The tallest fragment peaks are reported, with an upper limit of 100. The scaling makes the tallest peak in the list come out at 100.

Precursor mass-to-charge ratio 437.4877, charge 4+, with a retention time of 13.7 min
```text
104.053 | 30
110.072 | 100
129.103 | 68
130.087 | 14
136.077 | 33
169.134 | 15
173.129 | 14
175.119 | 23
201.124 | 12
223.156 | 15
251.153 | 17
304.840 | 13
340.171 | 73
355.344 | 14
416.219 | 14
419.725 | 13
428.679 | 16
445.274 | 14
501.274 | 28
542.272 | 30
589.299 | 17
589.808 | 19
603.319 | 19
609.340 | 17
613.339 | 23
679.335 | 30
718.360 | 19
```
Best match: HLLGTSHGLLGNDREK
Confidence in the match: fairly confident
Close rivals: n/a
Mods: none
Elemental formula: C74H123N25O24
Theoretical neutral mass: 1745.9173 Da
Precursor mass error: +2.5 ppm
Share of listed intensity explained: 42%
Taxon: Acididesulfobacillus acetoxydans
Measured neutral mass: 1745.922 Da
Peak labels:
m/z 110.072: H immonium
m/z 129.103: y1-H2O+
m/z 130.087: y1-NH3+
m/z 223.156: a2+
m/z 251.153: b2+
m/z 416.219: y7++
m/z 501.274: y9++
m/z 609.340: b6+
m/z 718.360: y6+

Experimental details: Material from Acididesulfobacillus acetoxydans was analysed. Peptides were produced with trypsin as the protease. Instrument: Orbitrap Exploris 480; fragmentation: HCD.